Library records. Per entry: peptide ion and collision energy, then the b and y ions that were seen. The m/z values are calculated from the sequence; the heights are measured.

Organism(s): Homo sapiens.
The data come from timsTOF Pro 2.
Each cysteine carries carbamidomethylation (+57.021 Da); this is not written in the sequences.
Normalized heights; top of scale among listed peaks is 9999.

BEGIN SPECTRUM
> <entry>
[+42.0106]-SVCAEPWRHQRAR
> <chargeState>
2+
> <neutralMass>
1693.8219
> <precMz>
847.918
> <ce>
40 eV
m/z & RA & ion \\
402.257 & 4074 & y3 \\
460.186 & 1852 & b4 \\
589.229 & 6664 & b5 \\
1106.608 & 7778 & y8 \\
1235.650 & 9999 & y9 \\
1293.579 & 1852 & b10 \\
1306.688 & 5000 & y10 \\
1466.718 & 5371 & y11 \\
1565.787 & 6479 & y12 \\
END SPECTRUM

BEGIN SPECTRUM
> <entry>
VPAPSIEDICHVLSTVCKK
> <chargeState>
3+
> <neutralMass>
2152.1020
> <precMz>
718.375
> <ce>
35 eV
m/z & RA & ion \\
268.166 & 2612 & b3 \\
275.208 & 2162 & y2 \\
418.239 & 3603 & y7++ \\
435.238 & 9999 & y3 \\
452.250 & 2522 & b5 \\
536.303 & 1802 & y9++ \\
610.292 & 5224 & b11++ \\
616.318 & 2973 & y10++ \\
635.354 & 901 & y5 \\
659.827 & 2342 & b12++ \\
672.860 & 4233 & y11++ \\
694.377 & 2071 & b7 \\
716.369 & 3784 & b13++ \\
722.387 & 2702 & y6 \\
794.895 & 3874 & y13++ \\
809.404 & 901 & b8 \\
810.409 & 991 & b15++ \\
835.471 & 3332 & y7 \\
851.437 & 2793 & y14++ \\
894.953 & 1892 & y15++ \\
922.488 & 3513 & b9 \\
934.539 & 1892 & y8 \\
943.479 & 9008 & y16++ \\
978.998 & 2883 & y17++ \\
1004.006 & 1081 & b18++ \\
1027.524 & 3964 & y18++ \\
1071.598 & 1982 & y9 \\
1082.519 & 4504 & b10 \\
1231.629 & 991 & y10 \\
END SPECTRUM

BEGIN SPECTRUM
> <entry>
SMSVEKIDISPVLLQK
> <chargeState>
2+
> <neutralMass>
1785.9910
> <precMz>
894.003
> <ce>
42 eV
m/z & RA & ion \\
306.112 & 8612 & b3 \\
501.340 & 6113 & y4 \\
697.461 & 5834 & y6 \\
775.402 & 2917 & b7 \\
784.493 & 8056 & y7 \\
890.429 & 1389 & b8 \\
1003.513 & 1389 & b9 \\
1012.604 & 9999 & y9 \\
1125.688 & 4582 & y10 \\
1253.783 & 4167 & y11 \\
1382.825 & 1389 & y12 \\
1399.750 & 4167 & b13 \\
END SPECTRUM

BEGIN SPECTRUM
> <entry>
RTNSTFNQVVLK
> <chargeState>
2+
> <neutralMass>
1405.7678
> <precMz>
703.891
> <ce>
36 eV
m/z & RA & ion \\
260.197 & 8300 & y2 \\
359.265 & 9809 & y3 \\
459.231 & 9999 & b4 \\
560.279 & 7734 & b5 \\
707.347 & 7548 & b6 \\
821.390 & 8866 & b7 \\
949.449 & 4716 & b8 \\
1048.517 & 4528 & b9 \\
1147.585 & 4716 & b10 \\
1250.674 & 8681 & y11 \\
1260.670 & 1887 & b11 \\
END SPECTRUM

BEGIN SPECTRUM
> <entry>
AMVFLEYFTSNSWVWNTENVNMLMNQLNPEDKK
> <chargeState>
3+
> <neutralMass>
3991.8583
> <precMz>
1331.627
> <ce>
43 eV
m/z & RA & ion \\
390.235 & 3332 & y3 \\
562.306 & 4499 & b5 \\
608.803 & 6498 & y10++ \\
616.330 & 9999 & y5 \\
665.345 & 9667 & y11++ \\
691.348 & 3833 & b6 \\
730.373 & 1666 & y6 \\
787.887 & 6332 & y13++ \\
854.412 & 3501 & b7 \\
1001.480 & 3332 & b8 \\
1102.528 & 3833 & b9 \\
1159.549 & 8168 & y19++ \\
1209.083 & 3667 & y20++ \\
1329.683 & 4333 & y11 \\
1345.639 & 5165 & y22++ \\
1402.660 & 2333 & y23++ \\
1446.176 & 3833 & y24++ \\
1496.700 & 6000 & y25++ \\
1570.234 & 1999 & y26++ \\
1576.714 & 4167 & b13 \\
1651.766 & 1833 & y27++ \\
END SPECTRUM

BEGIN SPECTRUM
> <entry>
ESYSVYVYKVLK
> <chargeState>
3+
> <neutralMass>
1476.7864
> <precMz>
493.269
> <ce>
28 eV
m/z & RA & ion \\
359.265 & 1617 & y3 \\
487.360 & 3530 & y4 \\
650.424 & 4411 & y5 \\
828.377 & 9999 & b7 \\
912.555 & 7060 & y7 \\
END SPECTRUM

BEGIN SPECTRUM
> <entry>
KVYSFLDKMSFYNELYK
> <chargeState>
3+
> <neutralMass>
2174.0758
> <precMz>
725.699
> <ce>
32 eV
m/z & RA & ion \\
391.234 & 4155 & b3 \\
423.260 & 3247 & y3 \\
478.266 & 7402 & b4 \\
552.303 & 8183 & y4 \\
597.779 & 9999 & y9++ \\
673.844 & 3117 & b11++ \\
719.340 & 8051 & y11++ \\
738.419 & 1299 & b6 \\
755.376 & 5454 & b12++ \\
829.409 & 4025 & y6 \\
849.416 & 6362 & y13++ \\
853.445 & 5063 & b7 \\
892.932 & 6493 & y14++ \\
974.464 & 9740 & y15++ \\
976.477 & 5454 & y7 \\
981.540 & 4675 & b8 \\
1014.992 & 5971 & b16++ \\
1023.998 & 4934 & y16++ \\
1063.510 & 2597 & y8 \\
1194.550 & 3896 & y9 \\
END SPECTRUM

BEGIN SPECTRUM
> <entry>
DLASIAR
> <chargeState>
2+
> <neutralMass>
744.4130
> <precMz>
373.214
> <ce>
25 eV
m/z & RA & ion \\
246.156 & 1428 & y2 \\
359.240 & 4941 & y3 \\
446.272 & 2678 & y4 \\
517.309 & 9999 & y5 \\
571.309 & 595 & b6 \\
END SPECTRUM

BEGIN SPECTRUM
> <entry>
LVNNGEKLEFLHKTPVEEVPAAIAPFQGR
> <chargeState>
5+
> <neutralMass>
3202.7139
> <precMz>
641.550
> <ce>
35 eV
m/z & RA & ion \\
302.664 & 6459 & y5++ \\
360.199 & 885 & y3 \\
507.267 & 3894 & y4 \\
604.320 & 9999 & y5 \\
675.357 & 7343 & y6 \\
697.875 & 1770 & b12++ \\
860.973 & 7167 & b15++ \\
868.489 & 8671 & b8 \\
1030.568 & 1062 & y19++ \\
1039.549 & 1770 & b18++ \\
1089.084 & 2124 & b19++ \\
END SPECTRUM

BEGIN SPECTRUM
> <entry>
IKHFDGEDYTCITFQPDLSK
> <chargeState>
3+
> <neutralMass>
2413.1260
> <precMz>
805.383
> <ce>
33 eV
m/z & RA & ion \\
414.206 & 3794 & b7++ \\
462.256 & 4826 & y4 \\
468.245 & 6664 & y8++ \\
471.719 & 6323 & b8++ \\
524.787 & 4826 & y9++ \\
553.251 & 3679 & b9++ \\
559.309 & 9999 & y5 \\
603.775 & 4941 & b10++ \\
604.803 & 5864 & y10++ \\
655.326 & 2873 & y11++ \\
683.790 & 5400 & b11++ \\
687.367 & 7011 & y6 \\
740.332 & 4711 & b12++ \\
790.856 & 2529 & b13++ \\
834.436 & 6552 & y7 \\
864.390 & 2529 & b14++ \\
928.420 & 3332 & b15++ \\
935.483 & 7587 & y8 \\
942.432 & 5864 & b8 \\
1048.567 & 5629 & y9 \\
1086.981 & 3217 & y18++ \\
1105.495 & 6093 & b9 \\
1206.543 & 4597 & b10 \\
1208.598 & 1149 & y10 \\
1366.573 & 3103 & b11 \\
END SPECTRUM